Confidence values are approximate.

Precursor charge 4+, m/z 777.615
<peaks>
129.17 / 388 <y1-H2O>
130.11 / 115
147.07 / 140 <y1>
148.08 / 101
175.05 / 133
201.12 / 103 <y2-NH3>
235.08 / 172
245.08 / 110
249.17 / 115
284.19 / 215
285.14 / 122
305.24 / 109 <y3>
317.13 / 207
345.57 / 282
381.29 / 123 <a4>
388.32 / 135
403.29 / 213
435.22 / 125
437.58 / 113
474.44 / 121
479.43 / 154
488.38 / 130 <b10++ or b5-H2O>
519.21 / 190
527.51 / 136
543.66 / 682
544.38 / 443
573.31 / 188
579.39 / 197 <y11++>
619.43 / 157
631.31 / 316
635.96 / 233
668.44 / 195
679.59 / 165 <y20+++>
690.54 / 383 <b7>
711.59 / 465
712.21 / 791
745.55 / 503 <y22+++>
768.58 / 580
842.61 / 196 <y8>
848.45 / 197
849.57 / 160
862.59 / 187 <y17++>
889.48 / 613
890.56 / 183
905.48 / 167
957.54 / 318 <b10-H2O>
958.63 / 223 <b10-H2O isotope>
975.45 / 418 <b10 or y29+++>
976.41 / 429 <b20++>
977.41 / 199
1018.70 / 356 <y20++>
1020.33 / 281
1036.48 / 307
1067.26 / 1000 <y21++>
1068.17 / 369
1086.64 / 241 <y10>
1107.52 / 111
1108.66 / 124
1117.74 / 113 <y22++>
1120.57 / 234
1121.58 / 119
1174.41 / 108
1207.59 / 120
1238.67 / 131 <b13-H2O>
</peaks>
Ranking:
1) SPHSPSPIATPPSQSSSCSDAPM(+15.99)LSTVHSAK (very likely)
Modifications: oxidation on M23
Chemical formula: C129H207N37O48S2
Calculated mass: 3106.4336 Da
Bonds covered: 10 of 30
Source protein: Bcl-2-associated transcription factor 1 (Bclaf1, Q8K019)
Position in protein: 224-254
Taxon: Mus musculus

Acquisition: Species sampled: Mus musculus. Proteins were subjected to digestion with trypsin. Recorded with HCD fragmentation (instrument: Orbitrap Fusion). Low-resolution MS/MS; allow 0.5 m/z on fragment masses.